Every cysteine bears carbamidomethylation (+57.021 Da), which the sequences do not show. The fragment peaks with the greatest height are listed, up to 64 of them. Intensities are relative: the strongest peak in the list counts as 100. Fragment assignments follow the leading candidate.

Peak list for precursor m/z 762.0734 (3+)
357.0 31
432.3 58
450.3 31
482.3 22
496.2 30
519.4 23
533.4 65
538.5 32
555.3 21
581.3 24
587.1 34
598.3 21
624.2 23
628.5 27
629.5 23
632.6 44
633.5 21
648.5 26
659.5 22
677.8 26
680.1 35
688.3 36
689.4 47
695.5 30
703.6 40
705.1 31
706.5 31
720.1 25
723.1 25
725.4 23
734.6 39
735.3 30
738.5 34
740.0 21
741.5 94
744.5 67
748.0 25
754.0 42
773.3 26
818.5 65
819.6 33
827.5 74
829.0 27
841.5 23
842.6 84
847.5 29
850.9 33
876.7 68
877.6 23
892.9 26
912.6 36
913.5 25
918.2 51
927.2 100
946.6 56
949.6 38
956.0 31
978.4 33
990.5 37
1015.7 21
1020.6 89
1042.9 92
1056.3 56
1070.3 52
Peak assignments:
ion	m/z
b18(2+)	927.2
b6	741.5
y20(2+)	1042.9
y10	1020.6
b17(2+)	876.7
y5	533.4
y8	818.5
y4	432.3
y6	632.6
y7	703.6
y9	949.6
y8 isotope	819.6
y14(2+)	695.5
b5	628.5
y17(2+)	829.0
y18(2+)	892.9
b12-18(2+)	624.2
b4-18	482.3
b13-18(2+)	659.5
y6 isotope	633.5
Proposed peptide: TVWLQLGPQGIAAMDAVTGEVK
ID confidence: very strong, 99%
Modified residues: none; Calculated monoisotopic mass: 2283.1933 Da; Precursor error: +2.2 ppm; Cleavages seen: 12 of 21; Protein: Leucine-binding protein domain-containing protein (ACA1_279470, L8H749); Location: 187-208; Species: Acanthamoeba castellanii; Measured neutral mass: 2283.198 Da; Specificity: one end was not made by the enzyme

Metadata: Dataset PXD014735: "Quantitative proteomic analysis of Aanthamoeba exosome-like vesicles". The sample was sourced from Acanthamoeba castellanii. Conditions of this sample: strain: ATCC 30010; material: extracellular vesicles from culture supernatant; medium: PYG medium (proteose peptone yeast extract glucose); extract: exosome-like vesicle protein, trypsin digest, desalted. Digestion: trypsin. Fragment spectra were generated by CID and measured on LTQ Orbitrap. Fragment m/z values are accurate only to about 0.5.